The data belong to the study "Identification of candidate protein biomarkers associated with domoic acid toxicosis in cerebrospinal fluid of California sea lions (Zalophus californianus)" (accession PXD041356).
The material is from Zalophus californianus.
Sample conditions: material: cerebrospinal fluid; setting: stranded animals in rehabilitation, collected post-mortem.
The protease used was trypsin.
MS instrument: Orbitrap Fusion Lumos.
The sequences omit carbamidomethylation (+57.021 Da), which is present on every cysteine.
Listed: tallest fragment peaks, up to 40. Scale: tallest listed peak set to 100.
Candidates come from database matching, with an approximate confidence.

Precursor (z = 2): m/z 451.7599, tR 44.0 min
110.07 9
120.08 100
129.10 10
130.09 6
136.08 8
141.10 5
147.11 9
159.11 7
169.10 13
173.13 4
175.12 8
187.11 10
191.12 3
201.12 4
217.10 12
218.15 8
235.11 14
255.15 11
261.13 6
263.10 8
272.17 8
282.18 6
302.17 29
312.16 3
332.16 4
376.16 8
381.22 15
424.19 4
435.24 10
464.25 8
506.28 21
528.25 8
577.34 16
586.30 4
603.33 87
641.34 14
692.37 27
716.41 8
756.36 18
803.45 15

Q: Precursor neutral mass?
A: By the relation M = (m/z − 1.00728) × 2, M is 901.505 Da.

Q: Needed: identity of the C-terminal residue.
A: That is arginine (R).

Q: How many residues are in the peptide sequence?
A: It contains 8 residues.

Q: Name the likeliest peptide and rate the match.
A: VSLPAYPR, 99%

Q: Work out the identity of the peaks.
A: 175.12 -> y1 | 272.17 -> y2 | 435.24 -> y3 | 506.28 -> y4 | 603.33 -> y5 | 302.17 -> y5²⁺ | 716.41 -> y6 | 803.45 -> y7 | 187.11 -> b2 | 255.15 -> y2-NH3 | 586.30 -> y5-NH3 | 169.10 -> b2-H2O | 282.18 -> b3-H2O | 159.11 -> a2 | 173.13 -> int. SL-CO | 201.12 -> int. SL | 235.11 -> int. AY | 332.16 -> int. PAY | 136.08 -> imm(Y)

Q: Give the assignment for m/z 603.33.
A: The ion y5 gives the peak at m/z 603.33; it corresponds to the last 5 residues (PAYPR), charge 1+.

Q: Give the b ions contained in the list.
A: b2.

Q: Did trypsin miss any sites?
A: No site was missed.

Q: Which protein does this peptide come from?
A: Neurocan core protein (NCAN, A0A6J2C5Y8), residues 115 to 122.